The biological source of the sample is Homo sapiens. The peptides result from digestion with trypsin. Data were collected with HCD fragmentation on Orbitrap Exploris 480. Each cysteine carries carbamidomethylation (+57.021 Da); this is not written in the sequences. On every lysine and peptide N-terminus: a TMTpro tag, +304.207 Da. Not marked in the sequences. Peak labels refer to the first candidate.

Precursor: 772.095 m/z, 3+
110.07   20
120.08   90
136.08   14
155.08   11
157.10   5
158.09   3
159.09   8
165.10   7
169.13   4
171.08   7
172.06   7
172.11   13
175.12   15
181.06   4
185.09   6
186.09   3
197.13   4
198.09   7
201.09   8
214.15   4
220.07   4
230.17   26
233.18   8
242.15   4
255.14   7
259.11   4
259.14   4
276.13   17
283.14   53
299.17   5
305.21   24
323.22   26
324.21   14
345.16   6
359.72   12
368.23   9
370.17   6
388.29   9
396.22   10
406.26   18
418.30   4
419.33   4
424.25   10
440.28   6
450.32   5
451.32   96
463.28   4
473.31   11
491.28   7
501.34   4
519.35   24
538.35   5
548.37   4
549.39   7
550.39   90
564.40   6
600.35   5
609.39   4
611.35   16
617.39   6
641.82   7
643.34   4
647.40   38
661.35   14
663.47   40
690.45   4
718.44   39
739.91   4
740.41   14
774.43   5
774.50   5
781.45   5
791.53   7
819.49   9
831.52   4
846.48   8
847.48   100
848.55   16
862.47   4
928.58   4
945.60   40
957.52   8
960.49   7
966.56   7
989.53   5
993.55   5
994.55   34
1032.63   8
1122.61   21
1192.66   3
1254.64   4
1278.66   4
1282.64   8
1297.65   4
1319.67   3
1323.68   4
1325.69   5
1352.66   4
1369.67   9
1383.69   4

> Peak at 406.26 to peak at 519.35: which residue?
The spacing of 113.09 matches leucine or isoleucine (L/I), whose residue mass is 113.08.

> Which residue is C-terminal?
Lysine (K)

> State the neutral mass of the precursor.
Multiplying (m/z − 1.00728) by 3 gives a neutral mass of 2313.263 Da.

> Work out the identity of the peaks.
mz,ion
451.32,y1
550.39,y2
663.47,y3
791.53,y4
848.55,y5
945.60,y6
473.31,y6++
1032.63,y7
1192.66,y8
406.26,b1
519.35,b2
647.40,b3
718.44,b4
847.48,b5
994.55,b6
1122.61,b7
1282.64,b8
1369.67,b9
774.50,y4-NH3
831.52,y5-NH3
928.58,y6-NH3
501.34,b2-H2O
690.45,a4
819.49,a5
966.56,a6
1254.64,a8
155.08,int. PG
157.10,int. SP-CO
158.09,int. GQ-CO
185.09,int. SP
186.09,int. GQ
201.09,int. AE
214.15,int. IQ-CO
242.15,int. IQ
276.13,int. FQ
283.14,int. PGQ
299.17,int. GQI
370.17,int. SPGQ
396.22,int. PGQI
120.08,immonium F
305.21,whole tag

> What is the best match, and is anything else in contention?
TIQAEFQCSPGQIVK (99%)